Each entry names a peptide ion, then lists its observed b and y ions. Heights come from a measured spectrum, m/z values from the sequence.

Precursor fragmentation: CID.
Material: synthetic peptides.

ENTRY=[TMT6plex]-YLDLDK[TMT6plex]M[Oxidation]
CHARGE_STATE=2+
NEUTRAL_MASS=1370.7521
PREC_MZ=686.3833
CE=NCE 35
Product m/z	Abundance	annotation
376.215	1	y4 2+
393.234	17	b1
506.318	13	b2
523.311	61	y2
603.860	49	b6 2+
621.345	87	b3
638.338	6	y3
734.429	8	b4
751.422	50	y4
849.456	100	b5
866.449	9	y5
979.533	11	y6
//

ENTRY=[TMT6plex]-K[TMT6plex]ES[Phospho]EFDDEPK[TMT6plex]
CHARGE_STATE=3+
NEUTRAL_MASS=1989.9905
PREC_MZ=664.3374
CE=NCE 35
Product m/z	Abundance	annotation
294.218	3	b1 2+
358.739	16	b2 2+
359.203	15	y4 2+
376.276	18	y1
442.238	4	b3 2+
473.328	53	y2
490.250	4	y6 2+
506.759	43	b4 2+
580.294	16	b5 2+
587.428	4	b1
602.371	42	y3
638.271	100	y8 2+
695.321	60	b7 2+
702.792	3	y9 2+
716.471	2	b2
717.398	31	y4
759.842	40	b8 2+
832.425	14	y5
883.469	2	b3
979.493	9	y6
1108.536	6	y7
//

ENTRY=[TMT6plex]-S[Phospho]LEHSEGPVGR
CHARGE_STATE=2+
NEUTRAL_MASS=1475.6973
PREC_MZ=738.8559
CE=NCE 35
Product m/z	Abundance	annotation
232.140	3	y2
331.209	2	y3
397.169	11	b1
428.262	10	y4
484.233	2	y9 2+
485.283	100	y5
496.718	1	b6 2+
510.253	5	b2
525.229	1	b7 2+
540.775	5	y10 2+
573.755	3	b8 2+
614.326	17	y6
623.289	4	b9 2+
639.295	34	b3
651.800	15	b10 2+
701.358	39	y7
776.354	16	b4
838.417	57	y8
863.386	2	b5
967.459	18	y9
992.429	29	b6
1049.450	8	b7
1080.543	20	y10
1245.571	7	b9
1302.593	6	b10
//

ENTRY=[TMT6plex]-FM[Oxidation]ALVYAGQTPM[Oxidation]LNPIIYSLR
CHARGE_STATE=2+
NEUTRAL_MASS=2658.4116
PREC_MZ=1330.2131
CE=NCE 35
Product m/z	Abundance	annotation
538.298	40	y4
595.311	20	b3
651.382	20	y5
708.395	60	b4
807.464	100	b5
861.519	80	y7
970.527	80	b6
975.562	40	y8
1041.564	100	b7
1098.586	40	b8
1226.644	80	b9
1332.734	20	y11
1433.782	60	y12
1561.841	20	y13
1618.862	100	y14
1689.899	60	y15
1798.907	20	b14
1852.963	100	y16
1952.031	40	y17
//

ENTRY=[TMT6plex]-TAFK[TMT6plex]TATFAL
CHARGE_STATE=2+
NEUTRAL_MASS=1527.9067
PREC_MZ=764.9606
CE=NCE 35
Product m/z	Abundance	annotation
331.218	4	b1
402.255	4	b2
490.803	4	y7 2+
504.318	14	b5 2+
539.837	22	b6 2+
549.323	6	b3
564.337	2	y8 2+
590.361	69	b7 2+
599.855	1	y9 2+
663.895	70	b8 2+
699.413	100	b9 2+
906.581	4	b4
980.598	7	y7
1007.629	3	b5
1078.666	4	b6
1127.666	6	y8
1179.714	2	b7
1198.703	7	y9
//

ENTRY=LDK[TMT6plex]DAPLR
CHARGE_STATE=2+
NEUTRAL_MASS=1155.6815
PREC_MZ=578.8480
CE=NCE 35
Product m/z	Abundance	annotation
175.119	6	y1
228.650	1	y4 2+
229.118	1	b2
385.256	6	y3
386.724	1	b5 2+
571.320	49	y5
586.376	100	b3
772.440	25	b5
869.493	2	b6
928.578	3	y6
982.577	11	b7
//

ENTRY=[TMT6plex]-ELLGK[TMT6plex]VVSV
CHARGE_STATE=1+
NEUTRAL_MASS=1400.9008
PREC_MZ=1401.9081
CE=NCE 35
Product m/z	Abundance	annotation
472.297	3	b2
585.381	6	b3
642.402	3	b4
760.513	3	y5
817.534	11	y6
930.619	7	y7
999.660	72	b5
1043.703	20	y8
1098.729	90	b6
1197.797	100	b7
1284.829	38	b8
//

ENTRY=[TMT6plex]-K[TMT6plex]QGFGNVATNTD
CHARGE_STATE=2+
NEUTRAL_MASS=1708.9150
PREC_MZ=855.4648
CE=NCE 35
Product m/z	Abundance	annotation
450.183	1	y4
545.824	61	b6 2+
587.428	15	b1
595.358	61	b7 2+
620.289	1	y6
630.877	45	b8 2+
681.401	54	b9 2+
715.487	12	b2
734.332	1	y7
738.422	100	b10 2+
772.508	5	b3
788.946	55	b11 2+
791.353	4	y8
919.577	10	b4
976.598	4	b5
995.443	2	y10
1090.641	13	b6
1123.501	2	y11
1189.709	17	b7
1260.746	15	b8
1361.794	5	b9
//

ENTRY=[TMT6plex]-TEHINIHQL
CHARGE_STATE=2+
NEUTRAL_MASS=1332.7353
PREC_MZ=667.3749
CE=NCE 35
Product m/z	Abundance	annotation
260.160	4	y2
331.218	1	b1
355.705	1	b4 2+
397.219	20	y3
412.727	23	b5 2+
460.260	8	b2
469.269	13	b6 2+
510.303	3	y4
537.798	84	b7 2+
597.319	11	b3
601.828	100	b8 2+
624.346	9	y5
710.403	17	b4
737.430	3	y6
824.446	26	b5
874.489	5	y7
937.530	72	b6
1003.532	1	y8
1074.589	20	b7
//

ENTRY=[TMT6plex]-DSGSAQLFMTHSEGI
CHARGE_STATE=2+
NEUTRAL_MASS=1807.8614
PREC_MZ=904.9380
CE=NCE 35
Product m/z	Abundance	annotation
318.166	2	y3
345.197	34	b1
387.676	2	y7 2+
432.229	2	b2
489.251	3	b3
517.752	2	y9 2+
542.257	23	y5
576.283	9	b4
617.300	3	y11 2+
643.305	24	y6
647.320	12	b5
660.816	15	y12 2+
689.327	22	y13 2+
702.843	39	b11 2+
732.843	20	y14 2+
746.359	79	b12 2+
774.345	28	y7
775.378	42	b6
810.880	100	b13 2+
839.391	93	b14 2+
888.462	47	b7
921.413	14	y8
1034.498	12	y9
1035.531	56	b8
1162.556	6	y10
1166.571	55	b9
1233.593	5	y11
1267.619	57	b10
1320.625	1	y12
1377.647	2	y13
1404.678	6	b11
1464.679	7	y14
//

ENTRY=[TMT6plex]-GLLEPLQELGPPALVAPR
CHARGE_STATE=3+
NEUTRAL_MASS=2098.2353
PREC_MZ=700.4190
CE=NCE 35
Product m/z	Abundance	annotation
272.172	8	y2
343.209	18	y3
362.229	4	y7 2+
400.276	1	b2
410.756	46	y8 2+
439.266	4	y9 2+
442.277	8	y4
495.808	6	y10 2+
513.360	5	b3
555.361	77	y5
560.330	3	y11 2+
624.359	7	y12 2+
626.398	5	y6
642.402	44	b4
723.451	6	y7
729.427	4	y14 2+
739.455	1	b5
820.504	100	y8
850.491	1	y16 2+
852.539	16	b6
877.525	81	y9
980.598	11	b7
990.609	6	y10
1109.640	15	b8
1119.652	3	y11
1222.724	6	b9
1279.746	21	b10
//

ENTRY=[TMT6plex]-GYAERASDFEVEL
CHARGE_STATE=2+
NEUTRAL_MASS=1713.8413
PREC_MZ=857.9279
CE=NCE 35
Product m/z	Abundance	annotation
450.255	3	b2
482.756	2	b7 2+
489.255	1	y4
521.292	4	b3
540.270	79	b8 2+
613.804	9	b9 2+
650.335	8	b4
678.325	73	b10 2+
714.836	7	y12 2+
727.859	45	b11 2+
792.381	100	b12 2+
806.436	3	b5
1065.521	5	y9
1079.532	8	b8
1194.564	1	y10
1226.600	2	b9
1265.601	2	y11
1355.643	6	b10
1428.664	2	y12
1454.711	3	b11
//

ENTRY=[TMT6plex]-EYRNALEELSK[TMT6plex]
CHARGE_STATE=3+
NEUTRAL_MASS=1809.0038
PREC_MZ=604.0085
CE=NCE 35
Product m/z	Abundance	annotation
339.692	14	b3 2+
359.213	19	b1
376.276	47	y1
396.714	11	b4 2+
432.232	14	b5 2+
463.308	83	y2
474.284	17	y6 2+
488.774	19	b6 2+
522.276	14	b2
553.296	89	b7 2+
576.392	69	y3
617.817	81	b8 2+
644.875	6	y9 2+
674.359	42	b9 2+
678.377	6	b3
705.434	61	y4
717.875	36	b10 2+
726.406	100	y10 2+
792.420	17	b4
834.477	22	y5
863.457	3	b5
947.561	6	y6
976.541	6	b6
1018.598	6	y7
1105.584	3	b7
1132.641	6	y8
1234.627	6	b8
1347.711	3	b9
//

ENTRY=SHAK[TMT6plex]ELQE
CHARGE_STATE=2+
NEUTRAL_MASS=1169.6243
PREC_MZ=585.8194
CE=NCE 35
Product m/z	Abundance	annotation
225.098	10	b2
276.119	5	y2
296.135	4	b3
327.200	1	b4 2+
389.203	2	y3
391.722	8	b5 2+
448.264	33	b6 2+
512.293	100	b7 2+
518.246	3	y4
542.303	7	y7 2+
653.393	8	b4
782.436	9	b5
875.504	9	y5
895.520	25	b6
946.541	22	y6
//